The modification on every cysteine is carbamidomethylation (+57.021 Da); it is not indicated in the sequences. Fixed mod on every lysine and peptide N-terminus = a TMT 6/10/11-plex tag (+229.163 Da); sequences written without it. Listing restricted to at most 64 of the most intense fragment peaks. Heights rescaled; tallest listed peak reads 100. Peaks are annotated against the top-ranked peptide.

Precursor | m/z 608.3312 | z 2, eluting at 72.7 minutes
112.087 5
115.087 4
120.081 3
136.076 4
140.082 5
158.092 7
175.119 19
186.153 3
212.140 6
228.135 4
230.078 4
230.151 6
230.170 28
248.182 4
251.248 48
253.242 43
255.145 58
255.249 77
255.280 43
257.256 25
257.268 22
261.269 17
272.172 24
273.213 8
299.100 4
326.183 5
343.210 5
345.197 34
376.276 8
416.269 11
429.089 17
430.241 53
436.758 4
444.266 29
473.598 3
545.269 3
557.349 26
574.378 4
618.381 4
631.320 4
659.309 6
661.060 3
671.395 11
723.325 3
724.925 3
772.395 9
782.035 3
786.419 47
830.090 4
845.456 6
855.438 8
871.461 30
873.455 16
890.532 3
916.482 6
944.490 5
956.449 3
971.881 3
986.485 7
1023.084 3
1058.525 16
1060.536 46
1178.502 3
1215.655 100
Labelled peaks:
m/z 175.119: y1 +R
m/z 272.172: y2 +P
m/z 343.210: y3 +A
m/z 430.241: y4 +S
m/z 545.269: y5 +D
m/z 659.309: y6 +N
m/z 772.395: y7 +L
m/z 871.461: y8 +V
m/z 345.197: b1 +D
m/z 444.266: b2 +V
m/z 557.349: b3 +L
m/z 671.395: b4 +N
m/z 786.419: b5 +D
m/z 873.455: b6 +S
m/z 944.490: b7 +A
m/z 158.092: y1-NH3
m/z 255.145: y2-NH3
m/z 326.183: y3-NH3
m/z 855.438: b6-H2O
m/z 416.269: a2
m/z 845.456: a6
m/z 1215.655: precursor
m/z 112.087: immonium R-NH3
m/z 230.170: tag ion
Matches:
1. DVLNDSAPR 99%
Molecular formula: C48[13C]4H87N14[15N]O18
Intensity explained: 53%
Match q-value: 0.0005
Residues whose order the peaks leave open: none

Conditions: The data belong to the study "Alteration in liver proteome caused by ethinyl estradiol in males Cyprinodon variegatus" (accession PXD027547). The sample under study is from Cyprinodon variegatus. The study asks how the synthetic estrogen ethinyl estradiol changes the liver proteome of adult male sheepshead minnow. Fish were exposed to 100 ng/L ethinyl estradiol or a DMSO solvent control for 7 days. Five pools per treatment, each of three fish, were labelled in one TMT10-plex set and split into 8 fractions. Conditions of this sample: run type: fraction series; material: liver; sex: male; TMT mix: 5 ethinyl estradiol 100 ng/L pools and 5 solvent control (DMSO) pools; time: 7 days exposure. The protein sample was treated with trypsin for digestion. The instrument used was LTQ Orbitrap Elite.